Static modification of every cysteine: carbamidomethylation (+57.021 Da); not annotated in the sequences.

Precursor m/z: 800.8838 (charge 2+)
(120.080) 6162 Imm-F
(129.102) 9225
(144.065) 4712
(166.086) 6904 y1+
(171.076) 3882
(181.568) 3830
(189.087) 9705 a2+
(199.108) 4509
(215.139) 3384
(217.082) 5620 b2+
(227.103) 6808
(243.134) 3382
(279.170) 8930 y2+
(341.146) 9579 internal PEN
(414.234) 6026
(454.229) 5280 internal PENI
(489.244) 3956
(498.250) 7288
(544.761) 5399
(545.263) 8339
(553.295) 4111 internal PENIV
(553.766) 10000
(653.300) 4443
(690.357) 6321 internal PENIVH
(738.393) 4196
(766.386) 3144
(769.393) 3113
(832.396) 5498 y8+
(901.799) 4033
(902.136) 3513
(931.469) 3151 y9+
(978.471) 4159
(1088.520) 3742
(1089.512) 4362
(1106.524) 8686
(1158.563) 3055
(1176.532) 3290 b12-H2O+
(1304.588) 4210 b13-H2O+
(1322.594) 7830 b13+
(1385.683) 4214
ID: DTPENIVHGSGSQLF - 0.90
Modified residues: none
Chemical formula: C69H105N19O25
Theoretical neutral mass: 1599.7529 Da
Intensity explained: 40%
Cleavages seen: 5 of 14
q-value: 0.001
Protein match: Hexokinase-1 (HK1, P19367)
Protein positions: 113-127
Order not fixed by the main ion series: D1-T2, P3-I6, H8-Q13

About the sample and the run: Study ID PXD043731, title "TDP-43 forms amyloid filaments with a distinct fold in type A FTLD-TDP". Sample source (organism): Homo sapiens. Peptides were generated by digestion with chymotrypsin. The measurements used Orbitrap Eclipse as the mass spectrometer and HCD for fragmentation.